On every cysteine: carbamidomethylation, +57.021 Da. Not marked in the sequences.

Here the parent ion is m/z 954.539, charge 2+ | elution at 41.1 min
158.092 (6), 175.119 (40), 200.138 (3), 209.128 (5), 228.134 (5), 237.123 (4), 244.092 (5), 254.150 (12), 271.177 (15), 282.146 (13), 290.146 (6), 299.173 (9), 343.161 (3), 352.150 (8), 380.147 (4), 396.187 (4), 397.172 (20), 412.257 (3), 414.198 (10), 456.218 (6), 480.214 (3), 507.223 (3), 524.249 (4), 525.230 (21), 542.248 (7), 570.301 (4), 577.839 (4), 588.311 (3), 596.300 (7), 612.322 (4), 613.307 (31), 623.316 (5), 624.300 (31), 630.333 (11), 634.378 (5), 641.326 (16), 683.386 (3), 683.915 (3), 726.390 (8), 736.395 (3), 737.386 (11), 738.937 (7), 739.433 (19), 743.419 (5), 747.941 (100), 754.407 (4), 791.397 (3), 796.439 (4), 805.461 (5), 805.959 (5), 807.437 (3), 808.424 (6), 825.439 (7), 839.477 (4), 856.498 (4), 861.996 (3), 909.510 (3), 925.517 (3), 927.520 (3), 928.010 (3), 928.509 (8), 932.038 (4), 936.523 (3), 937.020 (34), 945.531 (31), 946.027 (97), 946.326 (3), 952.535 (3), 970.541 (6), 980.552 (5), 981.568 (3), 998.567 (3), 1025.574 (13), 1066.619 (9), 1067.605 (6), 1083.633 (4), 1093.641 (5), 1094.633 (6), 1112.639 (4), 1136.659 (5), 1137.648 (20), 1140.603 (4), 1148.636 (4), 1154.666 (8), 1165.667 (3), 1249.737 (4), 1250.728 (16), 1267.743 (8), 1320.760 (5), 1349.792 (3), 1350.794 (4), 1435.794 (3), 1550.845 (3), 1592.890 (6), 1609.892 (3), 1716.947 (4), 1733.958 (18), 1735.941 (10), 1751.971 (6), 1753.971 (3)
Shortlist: not identified
Neutral mass: 1907.063 Da

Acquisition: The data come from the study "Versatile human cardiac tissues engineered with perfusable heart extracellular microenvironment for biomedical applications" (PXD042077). Taxon: Sus scrofa domesticus. Conditions of this sample: material: decellularized heart extracellular matrix hydrogel. Proteolytic enzyme: trypsin. Which instrument and fragmentation? Q Exactive HF and HCD.